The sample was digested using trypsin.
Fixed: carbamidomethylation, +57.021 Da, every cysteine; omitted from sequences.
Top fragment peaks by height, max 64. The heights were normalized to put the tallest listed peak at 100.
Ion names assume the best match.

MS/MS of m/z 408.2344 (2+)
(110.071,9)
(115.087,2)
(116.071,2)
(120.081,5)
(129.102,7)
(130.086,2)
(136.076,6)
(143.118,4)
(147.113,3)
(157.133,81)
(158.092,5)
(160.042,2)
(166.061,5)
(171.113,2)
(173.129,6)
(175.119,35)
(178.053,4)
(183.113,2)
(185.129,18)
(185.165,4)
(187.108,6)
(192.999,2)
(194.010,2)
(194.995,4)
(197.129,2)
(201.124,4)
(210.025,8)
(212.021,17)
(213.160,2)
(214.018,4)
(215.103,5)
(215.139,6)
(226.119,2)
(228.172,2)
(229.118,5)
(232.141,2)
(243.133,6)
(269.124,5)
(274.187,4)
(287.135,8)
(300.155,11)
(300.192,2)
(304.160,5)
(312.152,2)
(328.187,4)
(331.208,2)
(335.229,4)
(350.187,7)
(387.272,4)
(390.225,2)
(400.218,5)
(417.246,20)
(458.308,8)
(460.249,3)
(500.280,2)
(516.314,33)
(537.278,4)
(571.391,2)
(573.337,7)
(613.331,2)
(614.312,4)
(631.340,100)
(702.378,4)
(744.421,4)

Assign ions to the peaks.
175.12 = y1 +R, 304.16 = y2 +E, 417.25 = y3 +I, 516.31 = y4 +V, 631.34 = y5 +D, 744.42 = y6 +L, 185.13 = b2 +AL, 300.16 = b3 +D, 158.09 = y1-17, 287.14 = y2-17, 400.22 = y3-17, 613.33 = y5-18, 614.31 = y5-17, 157.13 = a2, 185.17 = VI-28 internal, 187.11 = DV-28 internal, 201.12 = LD-28 internal, 213.16 = VI internal, 215.10 = DV internal, 215.14 = IE-28 internal, 229.12 = LD internal, 243.13 = IE internal, 328.19 = LDV internal

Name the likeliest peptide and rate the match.
#1 ALDVIER (0.99)

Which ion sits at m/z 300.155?
The annotation at m/z 300.155 is b3, which stands for the first 3 residues (ALD), charge 1+.

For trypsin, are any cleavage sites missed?
There are none.

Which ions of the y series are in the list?
y1, y2, y3, y4, y5 and y6.

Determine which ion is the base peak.
m/z 631.340 is assigned as y5, that is, the last 5 residues (DVIER), charge 1+.